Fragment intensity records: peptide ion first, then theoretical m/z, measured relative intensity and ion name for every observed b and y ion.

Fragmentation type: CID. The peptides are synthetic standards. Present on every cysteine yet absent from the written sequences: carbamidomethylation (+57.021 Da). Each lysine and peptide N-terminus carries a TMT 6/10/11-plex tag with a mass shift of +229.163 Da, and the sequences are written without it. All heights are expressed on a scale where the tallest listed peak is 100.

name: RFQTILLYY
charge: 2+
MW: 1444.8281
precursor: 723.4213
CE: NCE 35
Product m/z,intensity (%),Ion
345.145,10,y2
381.727,3,b4 2+
386.271,1,b1
438.269,14,b5 2+
494.811,55,b6 2+
551.353,100,b7 2+
632.884,89,b8 2+
661.398,2,b3
762.446,2,b4
875.530,9,b5
988.614,19,b6
1101.698,29,b7
1264.761,2,b8

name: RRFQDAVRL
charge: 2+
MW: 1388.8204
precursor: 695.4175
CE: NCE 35
Product m/z,intensity (%),Ion
386.271,3,b1
458.309,24,y4
466.767,5,b5 2+
542.372,3,b2
551.820,3,b7 2+
573.336,5,y5
629.870,100,b8 2+
817.499,3,b4
848.462,4,y7
932.526,18,b5
1004.564,3,y8

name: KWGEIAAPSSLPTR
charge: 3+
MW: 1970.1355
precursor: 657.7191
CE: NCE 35
Product m/z,intensity (%),Ion
294.218,3,b1 2+
373.219,9,y3
379.214,6,y7 2+
387.257,5,b2 2+
414.732,1,y8 2+
415.768,6,b3 2+
480.289,75,b4 2+
486.303,9,y4
536.831,53,b5 2+
571.314,7,y11 2+
572.350,97,b6 2+
573.336,13,y5
587.428,4,b1
599.825,2,y12 2+
607.869,100,b7 2+
660.367,2,y6
699.911,11,b9 2+
743.427,13,b10 2+
757.420,67,y7
773.507,1,b2
799.969,9,b11 2+
828.457,27,y8
830.529,3,b3
848.495,2,b12 2+
899.019,11,b13 2+
899.495,34,y9
959.571,4,b4
1012.579,11,y10
1072.656,2,b5
1141.621,3,y11
1143.693,4,b6
1198.643,4,y12
1214.730,7,b7
1384.722,3,y13

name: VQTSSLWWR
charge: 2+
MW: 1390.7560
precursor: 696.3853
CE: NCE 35
Product m/z,intensity (%),Ion
329.239,44,b1
330.684,5,y4 2+
361.198,9,y2
374.200,1,y5 2+
457.297,33,b2
547.278,13,y3
558.345,16,b3
645.377,13,b4
660.362,10,y4
732.409,33,b5
747.394,13,y5
834.426,23,y6
845.493,94,b6
935.473,43,y7
1031.572,90,b7
1063.532,100,y8
1217.652,24,b8

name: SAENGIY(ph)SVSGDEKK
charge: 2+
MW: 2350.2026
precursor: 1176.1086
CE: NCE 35
Product m/z,intensity (%),Ion
376.276,7,y1
388.239,5,b2
517.282,15,b3
610.866,1,y7 2+
631.325,18,b4
688.346,13,b5
733.534,23,y2
801.430,19,b6
832.439,1,y10 2+
860.950,4,y11 2+
862.576,100,y3
917.971,7,y12 2+
977.603,8,y4
982.493,2,y13 2+
988.474,9,b14 2+
1018.011,6,y14 2+
1034.625,26,y5
1044.460,11,b7
1121.657,40,y6
1131.492,37,b8
1220.725,10,y7
1230.561,11,b9
1307.757,18,y8
1317.593,2,b10
1374.614,4,b11
1489.641,60,b12
1550.787,9,y9
1618.683,9,b13
1663.871,3,y10
1720.892,12,y11
1834.935,8,y12
1975.941,5,b14